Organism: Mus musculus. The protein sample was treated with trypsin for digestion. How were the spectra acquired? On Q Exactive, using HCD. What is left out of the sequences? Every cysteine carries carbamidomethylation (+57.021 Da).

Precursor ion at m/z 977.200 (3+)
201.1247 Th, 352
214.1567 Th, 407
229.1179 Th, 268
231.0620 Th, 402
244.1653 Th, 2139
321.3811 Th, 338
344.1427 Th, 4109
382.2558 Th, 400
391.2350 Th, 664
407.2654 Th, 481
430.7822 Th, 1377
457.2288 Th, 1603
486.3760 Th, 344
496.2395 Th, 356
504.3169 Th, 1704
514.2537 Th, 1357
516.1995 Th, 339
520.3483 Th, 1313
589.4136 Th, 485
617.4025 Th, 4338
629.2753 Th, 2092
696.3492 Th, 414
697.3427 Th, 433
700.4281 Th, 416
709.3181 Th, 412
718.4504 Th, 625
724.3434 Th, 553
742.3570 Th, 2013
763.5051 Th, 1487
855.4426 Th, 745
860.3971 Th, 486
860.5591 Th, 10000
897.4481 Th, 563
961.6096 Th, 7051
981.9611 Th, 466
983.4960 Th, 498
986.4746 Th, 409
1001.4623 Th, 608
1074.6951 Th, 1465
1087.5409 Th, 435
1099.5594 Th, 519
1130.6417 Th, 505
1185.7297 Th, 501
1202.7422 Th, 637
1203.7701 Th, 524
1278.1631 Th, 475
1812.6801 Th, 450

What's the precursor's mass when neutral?
Take the m/z, subtract 1.00728, multiply what remains by 3, and you get 2928.578 Da.

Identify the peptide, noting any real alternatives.
DDLLGDILQDLNTETAQITPPPVLIPK (prob. 0.99)

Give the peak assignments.
* 201.1247 = int(DL-28)
* 229.1179 = int(DL)
* 231.0620 = b2
* 244.1653 = y2
* 344.1427 = b3
* 382.2558 = y7^2
* 391.2350 = int(PPPV)
* 407.2654 = int(PPVL)
* 430.7822 = y8^2
* 457.2288 = b4
* 496.2395 = b5-18
* 504.3169 = int(PPPVL)
* 514.2537 = b5
* 520.3483 = int(PPVLI)
* 617.4025 = int(PPPVLI)
* 629.2753 = b6
* 724.3434 = b7-18
* 742.3570 = b7
* 763.5051 = y7
* 855.4426 = b8
* 860.5591 = y8
* 961.6096 = y9
* 983.4960 = b9
* 1074.6951 = y10
* 1185.7297 = y11-17
* 1202.7422 = y11

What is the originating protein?
DNA polymerase alpha catalytic subunit (Pola1, P33609), residues 162 to 188.